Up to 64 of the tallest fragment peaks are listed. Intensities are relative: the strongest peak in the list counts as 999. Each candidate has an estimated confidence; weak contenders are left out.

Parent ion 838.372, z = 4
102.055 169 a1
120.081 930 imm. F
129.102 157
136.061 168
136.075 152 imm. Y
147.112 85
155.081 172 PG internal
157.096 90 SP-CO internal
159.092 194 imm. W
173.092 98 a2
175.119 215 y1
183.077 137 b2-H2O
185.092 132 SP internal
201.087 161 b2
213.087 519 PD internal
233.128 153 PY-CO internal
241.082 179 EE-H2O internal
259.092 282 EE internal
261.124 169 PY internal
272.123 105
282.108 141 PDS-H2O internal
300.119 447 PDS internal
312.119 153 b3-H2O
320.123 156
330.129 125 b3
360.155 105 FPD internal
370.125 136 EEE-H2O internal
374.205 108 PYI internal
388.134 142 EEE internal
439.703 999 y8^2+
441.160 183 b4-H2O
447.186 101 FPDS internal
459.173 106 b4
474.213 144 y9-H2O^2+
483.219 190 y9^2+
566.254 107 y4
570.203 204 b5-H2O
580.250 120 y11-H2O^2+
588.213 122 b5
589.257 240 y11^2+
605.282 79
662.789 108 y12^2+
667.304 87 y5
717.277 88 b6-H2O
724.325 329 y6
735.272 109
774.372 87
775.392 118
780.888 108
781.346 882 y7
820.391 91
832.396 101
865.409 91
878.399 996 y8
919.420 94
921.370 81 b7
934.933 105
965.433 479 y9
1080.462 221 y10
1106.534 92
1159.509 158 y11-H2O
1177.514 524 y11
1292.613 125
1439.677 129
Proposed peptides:
#1 EAEEEFWQNQHPQPYIFPDSPGGTS[Formyl]FER [85%]
Modified residues: formylation on S25 | Calculated mass: 3349.4589 Da | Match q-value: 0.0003 | Protein match: NADH dehydrogenase [ubiquinone] 1 beta subcomplex subunit 9 (Ndufb9, Q9CQJ8) | Location: 66-93 | Order not shown by the fragments: E1-A2, F6-W7, Q8-I16, S25-E27

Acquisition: Sample from Mus musculus. Recorded for this sample: genotype: wild type; material: heart; extract: integral membrane fraction (carbonate-extracted); time: adult. Enzyme used for proteolysis: trypsin.